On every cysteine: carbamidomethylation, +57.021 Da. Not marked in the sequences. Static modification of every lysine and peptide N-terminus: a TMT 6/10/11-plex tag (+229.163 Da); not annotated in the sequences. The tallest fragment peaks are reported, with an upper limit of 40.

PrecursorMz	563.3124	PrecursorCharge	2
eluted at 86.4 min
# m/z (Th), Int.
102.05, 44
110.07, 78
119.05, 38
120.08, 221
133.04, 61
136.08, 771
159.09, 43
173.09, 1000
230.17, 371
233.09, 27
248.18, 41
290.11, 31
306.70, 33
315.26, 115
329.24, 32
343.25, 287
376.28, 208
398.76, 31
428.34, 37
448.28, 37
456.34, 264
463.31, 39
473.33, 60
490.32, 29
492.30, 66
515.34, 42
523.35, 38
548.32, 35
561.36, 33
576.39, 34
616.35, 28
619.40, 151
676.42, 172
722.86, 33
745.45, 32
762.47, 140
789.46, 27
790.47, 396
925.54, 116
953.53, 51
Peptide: LLYGNYPG (almost certain, 99%)
Calculated monoisotopic mass: 1124.6069 Da | Precursor error: +3.0 ppm | Explained intensity: 73% | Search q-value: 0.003 | Observed mass: 1124.610 Da | Stretches of unproven order: P7-G8
Annotated peaks: 136.08 imm Y | 173.09 y2 | 230.17 intact tag | 315.26 a1 | 343.25 b1 | 428.34 a2 | 456.34 b2 | 619.40 b3 | 676.42 b4 | 762.47 a5 | 790.47 b5 | 925.54 a6 | 953.53 b6

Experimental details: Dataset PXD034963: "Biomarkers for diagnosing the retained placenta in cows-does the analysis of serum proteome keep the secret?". Biological source: Bos taurus. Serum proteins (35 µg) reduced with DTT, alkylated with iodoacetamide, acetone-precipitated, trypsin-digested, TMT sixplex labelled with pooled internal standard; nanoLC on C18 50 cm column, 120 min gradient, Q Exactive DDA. The sample: material: serum; time: 12-24 h after calving; mixed groups: retained placenta and physiologic puerperium samples plus pooled internal standard. The protease here was trypsin. Spectra were acquired on Q Exactive.